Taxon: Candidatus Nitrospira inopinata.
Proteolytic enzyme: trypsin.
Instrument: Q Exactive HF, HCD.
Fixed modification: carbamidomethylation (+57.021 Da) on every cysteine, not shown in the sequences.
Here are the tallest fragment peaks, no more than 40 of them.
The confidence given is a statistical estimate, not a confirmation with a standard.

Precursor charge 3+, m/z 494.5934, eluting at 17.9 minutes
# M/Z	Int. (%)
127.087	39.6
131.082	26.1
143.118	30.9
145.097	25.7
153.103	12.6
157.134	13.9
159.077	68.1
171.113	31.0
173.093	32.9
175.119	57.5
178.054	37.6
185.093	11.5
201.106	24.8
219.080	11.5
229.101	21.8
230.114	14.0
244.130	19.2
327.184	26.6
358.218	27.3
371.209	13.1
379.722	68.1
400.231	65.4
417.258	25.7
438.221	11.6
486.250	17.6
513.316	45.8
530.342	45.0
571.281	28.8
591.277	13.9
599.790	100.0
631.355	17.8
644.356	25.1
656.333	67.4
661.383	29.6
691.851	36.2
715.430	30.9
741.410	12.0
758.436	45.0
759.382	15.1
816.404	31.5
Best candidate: VAIGPFEDGRQHR
Posterior probability: 0.99
Chemical formula: C64H100N22O19 | Mass error: +3.3 ppm | Share of listed intensity explained: 32% | Bonds covered: 6 of 12 | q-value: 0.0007 | Protein match: Lipoprotein (NITINOP_0744, A0A0S4KMX2) | Location: 56-68 | Order not shown by the fragments: P5-D8, G9-H12
Fragment ions: 143.12 a2; 153.10 b2-H2O; 171.11 b2; 175.12 y1; 327.18 y5++; 571.28 y9++; 591.28 y10-NH3++; 599.79 y10++; 656.33 y11++; 691.85 y12++